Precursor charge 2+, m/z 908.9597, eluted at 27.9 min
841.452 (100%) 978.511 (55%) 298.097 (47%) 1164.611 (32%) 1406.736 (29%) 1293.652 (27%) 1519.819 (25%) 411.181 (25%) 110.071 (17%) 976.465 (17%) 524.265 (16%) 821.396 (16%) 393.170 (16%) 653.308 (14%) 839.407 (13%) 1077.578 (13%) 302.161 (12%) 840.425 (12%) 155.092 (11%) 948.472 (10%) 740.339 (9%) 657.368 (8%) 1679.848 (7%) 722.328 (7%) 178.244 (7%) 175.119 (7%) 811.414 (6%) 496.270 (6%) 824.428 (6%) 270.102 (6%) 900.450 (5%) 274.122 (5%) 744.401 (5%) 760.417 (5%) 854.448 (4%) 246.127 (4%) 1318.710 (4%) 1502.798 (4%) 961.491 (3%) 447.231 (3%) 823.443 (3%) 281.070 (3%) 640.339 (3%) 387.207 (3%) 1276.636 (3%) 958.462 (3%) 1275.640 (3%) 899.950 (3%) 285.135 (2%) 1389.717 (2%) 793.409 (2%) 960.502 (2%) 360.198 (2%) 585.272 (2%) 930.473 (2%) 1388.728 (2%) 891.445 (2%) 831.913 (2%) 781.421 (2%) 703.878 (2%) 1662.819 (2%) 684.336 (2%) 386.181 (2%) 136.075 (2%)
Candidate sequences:
1. HC[Carbamidomethyl]IIESVHPSPLSANR 99%
Calculated mass: 1815.9050 Da
Explained intensity: 91%
Cleavages seen: 13 of 15
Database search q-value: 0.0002
Species: Prevotella intermedia
Ions assigned: 175.119 is y1 | 360.198 is y3 | 447.231 is y4 | 657.368 is y6 | 744.401 is y7 | 841.452 is y8 | 978.511 is y9 | 1077.578 is y10 | 1164.611 is y11 | 1293.652 is y12 | 1406.736 is y13 | 703.878 is y13(2+) | 1519.819 is y14 | 760.417 is y14(2+) | 1679.848 is y15 | 840.425 is y15(2+) | 298.097 is b2 | 411.181 is b3 | 524.265 is b4 | 653.308 is b5 | 740.339 is b6 | 839.407 is b7 | 976.465 is b8 | 640.339 is y6-NH3 | 823.443 is y8-H2O | 824.428 is y8-NH3 | 960.502 is y9-H2O | 961.491 is y9-NH3 | 1275.640 is y12-H2O | 1276.636 is y12-NH3 | 1388.728 is y13-H2O | 1389.717 is y13-NH3 | 1502.798 is y14-NH3 | 1662.819 is y15-NH3 | 831.913 is y15-NH3(2+) | 393.170 is b3-H2O | 722.328 is b6-H2O | 821.396 is b7-H2O | 958.462 is b8-H2O | 270.102 is a2 | 496.270 is a4 | 811.414 is a7 | 948.472 is a8 | 899.950 is parent-H2O(2+) | 900.450 is parent-NH3(2+) | 246.127 is internal C[Carbamidomethyl]I-CO | 274.122 is internal C[Carbamidomethyl]I | 387.207 is internal C[Carbamidomethyl]II | 110.071 is immonium H

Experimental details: Species sampled: Prevotella intermedia ATCC 25611 = DSM 20706. Experimental condition: strain: ATCC 25611. Cleaved with trypsin. The mass spectrometer used was Orbitrap Fusion Lumos, with HCD as the fragmentation method.